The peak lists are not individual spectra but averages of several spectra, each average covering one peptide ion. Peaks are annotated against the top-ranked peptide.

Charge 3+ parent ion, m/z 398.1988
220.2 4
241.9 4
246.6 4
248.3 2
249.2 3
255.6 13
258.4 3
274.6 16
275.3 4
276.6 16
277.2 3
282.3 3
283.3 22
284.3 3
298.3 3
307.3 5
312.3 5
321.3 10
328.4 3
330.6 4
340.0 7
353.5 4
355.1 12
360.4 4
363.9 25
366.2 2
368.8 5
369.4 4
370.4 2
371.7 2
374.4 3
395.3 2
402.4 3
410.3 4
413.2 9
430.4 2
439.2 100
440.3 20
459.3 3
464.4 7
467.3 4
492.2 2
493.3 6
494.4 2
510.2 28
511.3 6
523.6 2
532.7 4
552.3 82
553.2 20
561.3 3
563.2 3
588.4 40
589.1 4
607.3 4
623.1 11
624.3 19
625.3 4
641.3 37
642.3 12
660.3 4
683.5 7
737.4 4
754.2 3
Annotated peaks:
  439.2 y3
  552.3 y4
  276.6 y4^2
  413.2 b3
  510.2 b4
  255.6 b4^2
  641.3 b5
  321.3 b5^2
  624.3 b5-NH3
  440.3 y3 13C
  511.3 b4 13C
  553.2 y4 13C
  625.3 b5-NH3 13C
  642.3 b5 13C
Best candidate: QHFPMIYEK, very strong, 99%
PTMs: none
Elemental formula: C56H81N13O14S
Monoisotopic mass: 1191.5747 Da
Bond coverage: 4 of 8
Protein's organism: Escherichia coli

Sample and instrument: Material from Escherichia coli was analysed. Fragmentation | CID. The fragment scans are low resolution (about ±0.5 m/z).